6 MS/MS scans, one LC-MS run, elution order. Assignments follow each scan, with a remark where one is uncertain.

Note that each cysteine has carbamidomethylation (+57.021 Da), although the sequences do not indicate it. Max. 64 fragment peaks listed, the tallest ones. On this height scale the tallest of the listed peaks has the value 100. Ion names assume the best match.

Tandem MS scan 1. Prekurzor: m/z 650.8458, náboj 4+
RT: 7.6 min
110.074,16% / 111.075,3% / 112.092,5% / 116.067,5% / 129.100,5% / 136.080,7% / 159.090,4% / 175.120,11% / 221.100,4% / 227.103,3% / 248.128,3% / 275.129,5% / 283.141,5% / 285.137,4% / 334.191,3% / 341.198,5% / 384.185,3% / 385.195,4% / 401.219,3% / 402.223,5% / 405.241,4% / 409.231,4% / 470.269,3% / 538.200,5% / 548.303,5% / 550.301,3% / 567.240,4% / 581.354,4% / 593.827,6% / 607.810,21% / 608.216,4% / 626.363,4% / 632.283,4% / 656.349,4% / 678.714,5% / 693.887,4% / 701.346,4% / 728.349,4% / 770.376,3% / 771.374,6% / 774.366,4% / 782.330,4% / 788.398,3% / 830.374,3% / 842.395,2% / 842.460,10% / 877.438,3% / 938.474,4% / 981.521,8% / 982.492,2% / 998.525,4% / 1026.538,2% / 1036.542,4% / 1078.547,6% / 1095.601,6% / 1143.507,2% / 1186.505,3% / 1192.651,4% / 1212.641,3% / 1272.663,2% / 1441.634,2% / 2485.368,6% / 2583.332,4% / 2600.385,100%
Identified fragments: y1 +R at 175.120; y3 +PE at 401.219; y7 at 788.398; y9 +PI at 998.525; y10 +P at 1095.601; y10^2 at 548.303; y11 +P at 1192.651; y13^2 +PP at 693.887; y16^2 +PSL at 842.460; y19^3 +PPR at 678.714; b4 at 567.240; b10^2 at 607.810; b11^2 +P at 656.349; y3-17 at 384.185; y7-18 at 770.376; y7-17 at 771.374; y9-17 at 981.521; y10-17 at 1078.547; y12-17 at 1272.663; p-98^4 at 626.363; p at 2600.385; RPS internal at 341.198
Peptide: RSRS(+79.97)PPRPSLPPPPPIGSSRPER (about even, 60%) or RS(+79.97)RSPPRPSLPPPPPIGSSRPER (less likely, 25%)
Same sequence; the site is what is uncertain.

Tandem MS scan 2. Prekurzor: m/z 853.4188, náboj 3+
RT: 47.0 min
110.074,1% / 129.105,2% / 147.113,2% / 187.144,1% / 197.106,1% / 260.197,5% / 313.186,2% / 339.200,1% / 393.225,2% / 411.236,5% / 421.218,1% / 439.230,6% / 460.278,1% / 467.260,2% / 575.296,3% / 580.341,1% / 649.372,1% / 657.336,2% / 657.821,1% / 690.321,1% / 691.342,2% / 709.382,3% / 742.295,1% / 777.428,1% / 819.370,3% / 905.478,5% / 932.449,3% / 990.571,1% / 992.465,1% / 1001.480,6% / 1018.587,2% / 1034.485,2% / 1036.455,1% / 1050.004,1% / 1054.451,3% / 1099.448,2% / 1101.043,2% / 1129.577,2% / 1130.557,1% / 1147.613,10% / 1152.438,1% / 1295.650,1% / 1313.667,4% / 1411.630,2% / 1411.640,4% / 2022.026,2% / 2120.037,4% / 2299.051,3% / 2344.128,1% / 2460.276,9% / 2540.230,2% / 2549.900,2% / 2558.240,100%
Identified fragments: y1 +K at 147.113; y2 +I at 260.197; y4 +AE at 460.278; y5 +D at 575.296; y6 +D at 690.321; y7 +E at 819.370; y8 +I at 932.449; y9 +S(+79.97) at 1099.448; y12 +PSK at 1411.640; y18 at 2120.037; y20 +SH at 2344.128; b4 at 439.230; b6 +PL at 649.372; b7 +Q at 777.428; b8 +Q at 905.478; b9 +L at 1018.587; b10 +E at 1147.613; b17^2 at 992.465; b18^2 +D at 1050.004; b20 +AE at 2299.051; y9-98 at 1001.480; y10-98 at 1129.577; y18-98 at 2022.026; b4-18 at 421.218; b12-18 at 1313.667; b12-18^2 at 657.336; b20-98^2 at 1101.043; a2 at 187.144; a4 at 411.236; a9 at 990.571; p at 2558.240; PSK internal at 313.186; PLQQ internal at 467.260; imm(H) at 110.074
Peptide: ITSHPLQQLEPSKS(+79.97)IEDDAEIK (almost certain, 98%)
Precursor mass error: +1.3 ppm; Share of listed intensity explained: 83%; Bonds covered: 15 of 21; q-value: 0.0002

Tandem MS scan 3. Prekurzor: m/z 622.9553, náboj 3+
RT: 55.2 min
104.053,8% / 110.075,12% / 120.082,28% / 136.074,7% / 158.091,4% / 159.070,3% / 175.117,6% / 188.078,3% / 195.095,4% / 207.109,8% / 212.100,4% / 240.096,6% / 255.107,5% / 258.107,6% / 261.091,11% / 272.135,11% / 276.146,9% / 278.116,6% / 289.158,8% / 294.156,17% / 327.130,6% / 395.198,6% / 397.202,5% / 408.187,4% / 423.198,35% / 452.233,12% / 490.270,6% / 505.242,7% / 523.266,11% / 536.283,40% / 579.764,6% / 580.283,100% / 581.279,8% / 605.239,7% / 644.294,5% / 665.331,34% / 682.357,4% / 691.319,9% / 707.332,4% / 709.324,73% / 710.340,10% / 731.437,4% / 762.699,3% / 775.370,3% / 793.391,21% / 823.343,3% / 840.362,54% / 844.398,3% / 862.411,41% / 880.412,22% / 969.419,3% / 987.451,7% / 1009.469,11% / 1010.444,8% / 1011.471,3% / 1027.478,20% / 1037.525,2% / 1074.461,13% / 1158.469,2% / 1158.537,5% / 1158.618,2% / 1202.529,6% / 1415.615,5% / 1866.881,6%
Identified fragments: y1 +R at 175.117; y2 +N at 289.158; y3 +Y at 452.233; y4 +A at 523.266; y5 +G at 580.283; y6 +E at 709.324; y7 +M at 840.362; y8 +F at 987.451; y9 +S at 1074.461; y10 +Q at 1202.529; b3 +HGV at 294.156; b4 +E at 423.198; b4^2 at 212.100; b5 +L at 536.283; b6 +E at 665.331; b7 +Q at 793.391; b7^2 at 397.202; b8 +S at 880.412; b9 +F at 1027.478; b10 +M at 1158.537; b10^2 at 579.764; b11^2 +E at 644.294; b13 +GA at 1415.615; y1-17 at 158.091; y2-17 at 272.135; y6-18 at 691.319; y7-17 at 823.343; y8-18 at 969.419; b3-18 at 276.146; b7-18 at 775.370; b8-18 at 862.411; b9-18 at 1009.469; b9-17 at 1010.444; b9-18^2 at 505.242; EQ-18 internal at 240.096; EQ internal at 258.107; ME internal at 261.091; YN internal at 278.116; imm(M) at 104.053; imm(F) at 120.082; imm(Y) at 136.074
Peptide: HGVELEQSFMEGAYNR (almost certain, 99%)
Precursor mass error: +4.0 ppm; Share of listed intensity explained: 86%; Bonds covered: 13 of 15; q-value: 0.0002

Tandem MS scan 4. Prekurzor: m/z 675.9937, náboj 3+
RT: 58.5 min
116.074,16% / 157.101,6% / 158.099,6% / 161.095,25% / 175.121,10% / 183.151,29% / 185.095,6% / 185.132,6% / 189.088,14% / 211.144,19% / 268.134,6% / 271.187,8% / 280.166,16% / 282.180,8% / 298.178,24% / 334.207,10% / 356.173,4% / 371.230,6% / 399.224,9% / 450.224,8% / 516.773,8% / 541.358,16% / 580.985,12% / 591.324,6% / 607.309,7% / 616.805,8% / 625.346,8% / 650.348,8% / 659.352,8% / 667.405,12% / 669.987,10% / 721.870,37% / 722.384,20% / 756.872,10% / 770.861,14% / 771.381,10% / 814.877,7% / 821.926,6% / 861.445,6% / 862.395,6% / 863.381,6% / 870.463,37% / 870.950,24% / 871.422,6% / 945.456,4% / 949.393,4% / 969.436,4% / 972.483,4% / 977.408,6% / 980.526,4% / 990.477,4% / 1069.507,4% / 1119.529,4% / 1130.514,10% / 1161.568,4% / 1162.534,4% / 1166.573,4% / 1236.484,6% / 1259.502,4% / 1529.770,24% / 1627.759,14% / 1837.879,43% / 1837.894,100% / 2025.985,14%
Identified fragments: y1 +R at 175.121; y4 +PLR at 541.358; y4^2 at 271.187; y9 at 1130.514; y13^2 at 770.861; y14 +S at 1627.759; y16 +PL at 1837.879; b2 +ST at 189.088; b4 +PL at 399.224; y6-98 at 667.405; y6-98^2 at 334.207; y7-18 at 862.395; y7-17 at 863.381; y9-98^2 at 516.773; y10-98 at 1161.568; y11-98^2 at 616.805; y13-98^2 at 721.870; y14-98 at 1529.770; y15-98^2 at 821.926; y16-98^2 at 870.463; b3-18 at 268.134; a2 at 161.095; a4 at 371.230; p-18^3 at 669.987; PL-28 internal at 183.151; SP internal at 185.095; PL internal at 211.144; PLS-18 internal at 280.166; PLA internal at 282.180; PLS internal at 298.178
Peptide: STPLSPLAESYDGS(+79.97)PLRR (almost certain, 99%)
Precursor mass error: +1.2 ppm; Share of listed intensity explained: 56%; Bonds covered: 6 of 17

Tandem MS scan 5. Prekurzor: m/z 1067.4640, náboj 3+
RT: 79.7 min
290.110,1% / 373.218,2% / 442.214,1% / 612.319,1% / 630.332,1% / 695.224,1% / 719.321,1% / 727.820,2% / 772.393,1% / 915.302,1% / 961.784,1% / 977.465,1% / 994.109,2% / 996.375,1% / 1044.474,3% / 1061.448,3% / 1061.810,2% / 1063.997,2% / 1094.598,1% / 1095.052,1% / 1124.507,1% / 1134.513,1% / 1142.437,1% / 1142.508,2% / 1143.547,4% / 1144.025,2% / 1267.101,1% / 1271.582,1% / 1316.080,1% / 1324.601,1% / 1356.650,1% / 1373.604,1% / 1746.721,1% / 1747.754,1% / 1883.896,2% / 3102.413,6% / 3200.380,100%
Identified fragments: y3 +PTR at 373.218; y13^2 at 727.820; y17 at 1883.896; y21^2 at 1143.547; y24^2 +DDD at 1316.080; y25^2 +D at 1373.604; b8 at 915.302; b16 at 1746.721; y6-98 at 630.332; y13-98 at 1356.650; y13-17^2 at 719.321; y24-98^2 at 1267.101; y25-98^2 at 1324.601; b3-18 at 290.110; p-18^3 at 1061.448; p at 3200.380
Peptide: GYSFDDDDPFGTGPFKPSKPSTETSS(+79.97)PTR (about even, 55%) or GYSFDDDDPFGTGPFKPSKPSTETS(+79.97)SPTR (less likely, 15%) or GYSFDDDDPFGTGPFKPSKPSTET(+79.97)SSPTR (less likely, 10%) or something unlisted (less likely, 20%)
Same sequence; the site is what is uncertain.

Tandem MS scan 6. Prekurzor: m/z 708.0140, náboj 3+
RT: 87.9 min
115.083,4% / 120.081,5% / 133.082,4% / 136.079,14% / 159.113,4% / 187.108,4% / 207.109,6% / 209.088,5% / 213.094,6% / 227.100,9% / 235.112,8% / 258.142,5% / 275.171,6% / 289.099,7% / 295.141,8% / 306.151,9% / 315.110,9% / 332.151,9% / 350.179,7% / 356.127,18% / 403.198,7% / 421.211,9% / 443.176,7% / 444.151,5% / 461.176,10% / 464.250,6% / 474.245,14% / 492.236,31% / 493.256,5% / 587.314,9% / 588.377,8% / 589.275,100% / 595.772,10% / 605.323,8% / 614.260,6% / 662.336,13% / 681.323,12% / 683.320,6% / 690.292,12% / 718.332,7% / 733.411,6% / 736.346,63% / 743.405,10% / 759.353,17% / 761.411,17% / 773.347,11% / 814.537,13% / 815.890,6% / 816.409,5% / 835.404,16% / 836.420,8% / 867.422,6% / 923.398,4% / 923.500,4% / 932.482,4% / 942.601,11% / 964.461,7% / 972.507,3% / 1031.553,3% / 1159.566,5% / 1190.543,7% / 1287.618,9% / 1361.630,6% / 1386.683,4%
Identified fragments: y2 +QK at 275.171; y5 +PGC at 589.275; y5^2 at 295.141; y6 +F at 736.346; y7 +V at 835.404; y8 +E at 964.461; y10 +PE at 1190.543; y10^2 at 595.772; y13 +GGG at 1361.630; y13^2 at 681.323; y15^2 +GV at 759.353; y16^2 +L at 815.890; b2 +SV at 187.108; b4 +YA at 421.211; b5 +A at 492.236; b6 +L at 605.323; b8 +GV at 761.411; b11 +GGG at 932.482; b14 +PEE at 1287.618; b15 +V at 1386.683; y2-17 at 258.142; b4-18 at 403.198; b6-18 at 587.314; b8-18 at 743.405; a2 at 159.113; a5 at 464.250; PE internal at 227.100; PGC internal at 315.110; imm(F) at 120.081
Peptide: SVYAALGVGGGPEEVFPGCQK (almost certain, 99%)
Precursor mass error: +0.0 ppm; Share of listed intensity explained: 60%; Bonds covered: 11 of 20; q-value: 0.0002

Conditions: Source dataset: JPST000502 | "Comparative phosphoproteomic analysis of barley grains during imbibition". Sample conditions: organism: Hordeum vulgare; strain: Golden Promise; material: embryo; extract: phosphopeptide enrichment (HAMMOC, titania). Enzyme used for proteolysis: trypsin. Which instrument? TripleTOF 5600.